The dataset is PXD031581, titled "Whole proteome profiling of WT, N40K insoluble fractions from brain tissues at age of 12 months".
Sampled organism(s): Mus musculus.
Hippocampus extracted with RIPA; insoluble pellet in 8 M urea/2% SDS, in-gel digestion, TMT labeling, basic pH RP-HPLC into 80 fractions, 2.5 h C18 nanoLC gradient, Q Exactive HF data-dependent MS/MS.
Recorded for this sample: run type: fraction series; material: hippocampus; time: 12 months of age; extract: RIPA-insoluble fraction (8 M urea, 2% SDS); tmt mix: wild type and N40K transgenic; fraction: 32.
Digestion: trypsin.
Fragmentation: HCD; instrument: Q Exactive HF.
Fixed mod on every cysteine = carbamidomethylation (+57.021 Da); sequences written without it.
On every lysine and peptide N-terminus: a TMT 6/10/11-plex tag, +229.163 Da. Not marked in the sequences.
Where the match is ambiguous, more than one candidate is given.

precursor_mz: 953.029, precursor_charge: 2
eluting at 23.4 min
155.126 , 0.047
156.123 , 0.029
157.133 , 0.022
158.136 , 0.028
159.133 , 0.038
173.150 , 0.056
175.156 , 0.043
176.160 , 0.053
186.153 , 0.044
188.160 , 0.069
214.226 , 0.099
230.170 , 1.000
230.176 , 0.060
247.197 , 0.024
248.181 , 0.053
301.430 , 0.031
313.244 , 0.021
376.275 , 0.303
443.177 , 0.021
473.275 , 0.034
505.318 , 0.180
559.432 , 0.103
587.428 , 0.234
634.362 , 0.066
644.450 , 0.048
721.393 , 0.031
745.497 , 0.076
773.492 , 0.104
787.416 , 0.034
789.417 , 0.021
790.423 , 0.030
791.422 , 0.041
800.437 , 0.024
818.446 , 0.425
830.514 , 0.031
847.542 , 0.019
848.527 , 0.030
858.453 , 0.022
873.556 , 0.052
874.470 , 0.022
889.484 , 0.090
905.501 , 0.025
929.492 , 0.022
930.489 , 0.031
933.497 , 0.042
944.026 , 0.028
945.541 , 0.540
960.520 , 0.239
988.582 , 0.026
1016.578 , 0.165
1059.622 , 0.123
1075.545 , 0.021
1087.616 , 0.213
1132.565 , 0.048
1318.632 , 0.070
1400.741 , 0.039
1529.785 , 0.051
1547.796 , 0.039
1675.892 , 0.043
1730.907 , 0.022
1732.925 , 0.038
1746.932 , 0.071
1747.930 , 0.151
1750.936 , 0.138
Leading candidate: KGEGDAAPSEEK (prob. 0.99)
Mods: only the fixed ones
Formula: C73[13C]12H140N17[15N]3O28
Calculated mass: 1904.0460 Da
Explained intensity: 72%
Protein: Neuromodulin (Gap43, P06837)
Position in protein: 114-125
Order not fixed by the main ion series: none
Interpreted peaks: 376.28 -> y1, 505.32 -> y2, 634.36 -> y3, 721.39 -> y4, 818.45 -> y5, 889.48 -> y6, 960.52 -> y7, 1075.55 -> y8, 1132.57 -> y9, 1318.63 -> y11, 587.43 -> b1, 644.45 -> b2, 773.49 -> b3, 830.51 -> b4, 945.54 -> b5, 1016.58 -> b6, 1087.62 -> b7, 1400.74 -> b10, 1529.79 -> b11, 800.44 -> y5-H2O, 559.43 -> a1, 745.50 -> a3, 988.58 -> a6, 1059.62 -> a7, 944.03 -> parent-H2O^2, 443.18 -> int. PSEE, 230.17 -> cleaved tag